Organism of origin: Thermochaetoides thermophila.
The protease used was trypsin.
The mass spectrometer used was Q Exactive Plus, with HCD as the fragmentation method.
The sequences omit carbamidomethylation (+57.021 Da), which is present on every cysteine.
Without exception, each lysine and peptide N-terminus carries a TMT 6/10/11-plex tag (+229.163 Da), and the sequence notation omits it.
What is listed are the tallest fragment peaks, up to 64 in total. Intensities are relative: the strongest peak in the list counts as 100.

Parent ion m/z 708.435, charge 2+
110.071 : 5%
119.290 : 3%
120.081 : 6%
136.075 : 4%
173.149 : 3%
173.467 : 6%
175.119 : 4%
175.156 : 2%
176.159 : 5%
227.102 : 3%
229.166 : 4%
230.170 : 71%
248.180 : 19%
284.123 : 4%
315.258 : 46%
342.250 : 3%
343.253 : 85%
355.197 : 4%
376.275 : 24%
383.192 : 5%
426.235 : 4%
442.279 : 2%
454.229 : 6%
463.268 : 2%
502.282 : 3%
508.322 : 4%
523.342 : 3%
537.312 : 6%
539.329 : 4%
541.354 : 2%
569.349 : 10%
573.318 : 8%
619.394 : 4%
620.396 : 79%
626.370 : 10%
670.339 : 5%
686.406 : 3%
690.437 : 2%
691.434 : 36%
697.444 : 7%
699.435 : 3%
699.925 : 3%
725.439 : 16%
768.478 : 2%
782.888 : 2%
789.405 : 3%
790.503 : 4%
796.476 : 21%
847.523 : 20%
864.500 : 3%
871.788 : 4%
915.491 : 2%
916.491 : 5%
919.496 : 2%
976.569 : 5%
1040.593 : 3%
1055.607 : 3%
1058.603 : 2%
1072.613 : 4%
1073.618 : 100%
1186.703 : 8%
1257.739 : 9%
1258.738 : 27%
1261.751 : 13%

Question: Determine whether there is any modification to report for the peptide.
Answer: No modification to report.

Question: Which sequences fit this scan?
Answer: LPEGVAPFK - near certain

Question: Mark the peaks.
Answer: 376.275 [y1+], 523.342 [y2+], 620.396 [y3+], 691.434 [y4+], 790.503 [y5+], 847.523 [y6+], 976.569 [y7+], 1073.618 [y8+], 537.312 [y8++], 343.253 [b1+], 569.349 [b3+], 626.370 [b4+], 725.439 [b5+], 796.476 [b6+], 1040.593 [b8+], 1055.607 [y8-H2O+], 315.258 [a1+], 541.354 [a3+], 697.444 [a5+], 768.478 [a6+], 699.435 [p-H2O++], 699.925 [p-NH3++], 227.102 [internal PE], 284.123 [internal PEG], 383.192 [internal PEGV], 454.229 [internal PEGVA], 120.081 [immonium F], 230.170 [tag ion]

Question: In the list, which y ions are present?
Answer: y1, y2, y3, y4, y5, y6, y7 and y8.